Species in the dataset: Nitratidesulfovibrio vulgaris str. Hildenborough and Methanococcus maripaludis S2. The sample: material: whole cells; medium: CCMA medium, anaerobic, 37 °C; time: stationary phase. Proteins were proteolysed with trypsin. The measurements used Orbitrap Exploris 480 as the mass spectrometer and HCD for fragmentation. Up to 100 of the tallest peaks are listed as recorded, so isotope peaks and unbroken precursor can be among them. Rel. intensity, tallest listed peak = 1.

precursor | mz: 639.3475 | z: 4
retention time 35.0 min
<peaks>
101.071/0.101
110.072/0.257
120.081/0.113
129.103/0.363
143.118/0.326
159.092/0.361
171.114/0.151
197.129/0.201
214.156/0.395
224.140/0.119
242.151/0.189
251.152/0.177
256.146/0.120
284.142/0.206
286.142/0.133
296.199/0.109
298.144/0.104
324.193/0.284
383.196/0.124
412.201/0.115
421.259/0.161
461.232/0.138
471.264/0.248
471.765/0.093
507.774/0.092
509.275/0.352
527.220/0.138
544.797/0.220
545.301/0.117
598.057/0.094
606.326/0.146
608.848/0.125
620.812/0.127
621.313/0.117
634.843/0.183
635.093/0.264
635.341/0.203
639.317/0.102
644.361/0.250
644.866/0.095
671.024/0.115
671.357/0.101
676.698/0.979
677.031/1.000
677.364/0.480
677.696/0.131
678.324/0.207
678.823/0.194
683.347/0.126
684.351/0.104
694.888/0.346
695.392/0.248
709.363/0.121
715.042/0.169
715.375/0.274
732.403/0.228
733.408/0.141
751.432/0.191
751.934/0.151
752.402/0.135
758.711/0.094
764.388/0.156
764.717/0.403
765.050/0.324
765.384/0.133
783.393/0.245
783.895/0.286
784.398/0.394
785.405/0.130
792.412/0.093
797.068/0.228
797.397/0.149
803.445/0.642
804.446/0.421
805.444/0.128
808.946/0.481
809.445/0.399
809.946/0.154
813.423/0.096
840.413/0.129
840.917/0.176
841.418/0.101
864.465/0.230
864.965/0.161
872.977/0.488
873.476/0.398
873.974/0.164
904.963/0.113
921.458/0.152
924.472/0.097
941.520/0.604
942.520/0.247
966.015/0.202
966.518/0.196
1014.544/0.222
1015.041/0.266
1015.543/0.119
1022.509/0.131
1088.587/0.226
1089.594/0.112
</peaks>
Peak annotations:
941.520 y9
471.264 y9²⁺
1088.587 y10 +F
544.797 y10²⁺
608.848 y11²⁺ +K
644.361 y12²⁺ +A
694.888 y13²⁺ +T
751.432 y14²⁺ +I
808.946 y15²⁺ +D
872.977 y16²⁺ +Q
966.015 y17²⁺ +W
1014.544 y18²⁺ +P
676.698 y18³⁺
715.042 y19³⁺ +D
242.151 b2 +QL
129.103 y1-H2O
864.465 y16-NH3²⁺
224.140 b2-H2O
324.193 b3-NH3
509.275 b5-H2O
606.326 b6-H2O
792.412 b7-H2O
921.458 b8-NH3
101.071 a1
214.156 a2
634.843 precursor-H2O⁴⁺
635.093 precursor-NH3⁴⁺
256.146 int(PW-CO)
284.142 int(PW)
286.142 int(VAD)
383.196 int(VADP)
412.201 int(PWQ)
120.081 imm(F)
159.092 imm(W)
471.765 y9²⁺ 13C
545.301 y10²⁺ 13C
635.341 precursor-NH3⁴⁺ 13C
644.866 y12²⁺ 13C
677.031 y18³⁺ 13C
677.364 y18³⁺ 13C2
677.696 y18³⁺ 13C3
695.392 y13²⁺ 13C
715.375 y19³⁺ 13C
751.934 y14²⁺ 13C
809.445 y15²⁺ 13C
809.946 y15²⁺ 13C2
864.965 y16-NH3²⁺ 13C
873.476 y16²⁺ 13C
873.974 y16²⁺ 13C2
942.520 y9 13C
966.518 y17²⁺ 13C
1015.041 y18²⁺ 13C
1015.543 y18²⁺ 13C2
1089.594 y10 13C
Interpretation: QLVADPWQDITAKFPEGLRGQGK 0.99
Modified residues: none | Molecular formula: C115H180N32O34 | Monoisotopic mass: 2553.3340 Da | Precursor mass error: +10.5 ppm | Intensity explained: 62% | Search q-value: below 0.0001 | Source protein: Small ribosomal subunit protein bS1 (rpsA, Q726F8) | Protein's organism: Nitratidesulfovibrio vulgaris
Apparently also in the isolation window: AVLHPVDAPPAEWKNPLDAFTHTLEHER (5+, m/z 638.93): b2 171.114, b4 421.259, y5 683.347, b7 732.403, y6 784.398, b8 803.445, y8 1022.509